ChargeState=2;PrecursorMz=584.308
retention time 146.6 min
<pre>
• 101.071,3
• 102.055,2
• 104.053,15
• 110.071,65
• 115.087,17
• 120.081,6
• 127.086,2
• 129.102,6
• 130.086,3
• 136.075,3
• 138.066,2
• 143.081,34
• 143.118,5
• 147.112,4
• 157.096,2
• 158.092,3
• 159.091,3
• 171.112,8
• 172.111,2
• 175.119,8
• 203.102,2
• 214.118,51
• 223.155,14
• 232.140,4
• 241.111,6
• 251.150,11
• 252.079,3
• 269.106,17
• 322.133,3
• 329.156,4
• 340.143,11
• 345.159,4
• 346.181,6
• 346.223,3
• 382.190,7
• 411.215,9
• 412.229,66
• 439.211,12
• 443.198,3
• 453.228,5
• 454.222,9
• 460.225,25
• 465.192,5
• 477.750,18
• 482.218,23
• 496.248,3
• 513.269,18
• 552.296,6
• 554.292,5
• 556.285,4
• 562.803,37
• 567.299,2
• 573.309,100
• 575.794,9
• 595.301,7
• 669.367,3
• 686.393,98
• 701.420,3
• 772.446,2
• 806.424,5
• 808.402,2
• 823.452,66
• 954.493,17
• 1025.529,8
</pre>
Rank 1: [+43.0058]-VAMHILNNGR (very strong, 99%)
Modifications: carbamylation on the N-terminus
Calculated monoisotopic mass: 1166.5979 Da
Share of listed intensity explained: 84%
Bond coverage: 9 of 9
Source protein: Very long-chain specific acyl-CoA dehydrogenase, mitochondrial (ACADVL, P49748)
Organism: Homo sapiens
Neutral mass: 1166.601 Da
Peak annotations: 104.053 is Imm-M, 110.071 is Imm-H, 115.087 is a1, 143.081 is b1, 158.092 is y1-NH3, 175.119 is y1, 214.118 is b2, 223.155 is int HI-CO, 232.140 is y2, 241.111 is int MH-CO, 251.150 is int HI, 269.106 is int MH, 329.156 is y3-NH3, 340.143 is int AMH, 345.159 is b3, 346.181 is y3, 382.190 is int MHI, 412.229 is y7(2+), 443.198 is y4-NH3, 453.228 is int AMHI, 454.222 is a4, 460.225 is y4, 477.750 is y8(2+), 482.218 is b4, 513.269 is y9(2+), 556.285 is y5-NH3, 573.309 is y5, 575.794 is p-NH3(2+), 595.301 is b5, 669.367 is y6-NH3, 686.393 is y6, 806.424 is y7-NH3, 823.452 is y7, 954.493 is y8, 1025.529 is y9

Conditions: Species sampled: Homo sapiens. Experimental condition: material: cell line; strain: KURAMOCHI. Digest: trypsin. Fragmented by HCD.